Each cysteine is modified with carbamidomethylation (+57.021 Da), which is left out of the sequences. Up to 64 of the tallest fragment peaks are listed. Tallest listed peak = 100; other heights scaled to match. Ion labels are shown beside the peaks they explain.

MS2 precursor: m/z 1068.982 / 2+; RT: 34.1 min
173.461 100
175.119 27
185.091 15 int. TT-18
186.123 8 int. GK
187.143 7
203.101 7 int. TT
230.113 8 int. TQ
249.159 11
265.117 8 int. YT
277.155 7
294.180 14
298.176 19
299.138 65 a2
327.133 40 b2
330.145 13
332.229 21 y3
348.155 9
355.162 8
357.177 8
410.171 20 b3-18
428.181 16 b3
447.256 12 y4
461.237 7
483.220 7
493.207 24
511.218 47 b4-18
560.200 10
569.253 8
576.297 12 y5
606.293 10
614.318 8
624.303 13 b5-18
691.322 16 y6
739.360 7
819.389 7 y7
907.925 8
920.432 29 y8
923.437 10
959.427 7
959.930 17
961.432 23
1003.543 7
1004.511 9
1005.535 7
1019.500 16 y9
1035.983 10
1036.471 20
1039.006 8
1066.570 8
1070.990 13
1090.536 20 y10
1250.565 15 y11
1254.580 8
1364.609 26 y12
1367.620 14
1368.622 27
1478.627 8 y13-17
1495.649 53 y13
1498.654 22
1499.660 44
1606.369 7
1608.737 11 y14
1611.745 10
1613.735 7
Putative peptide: YYTTIMNCAVTQDEDGKK
P(correct): 99%
PTMs: only the fixed ones
Chemical formula: C90H141N23O33S2
Theoretical neutral mass: 2135.9504 Da
Observed mass: 2135.949 Da

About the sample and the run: Proteolysis was carried out with trypsin. Which instrument and fragmentation? Orbitrap Fusion and HCD.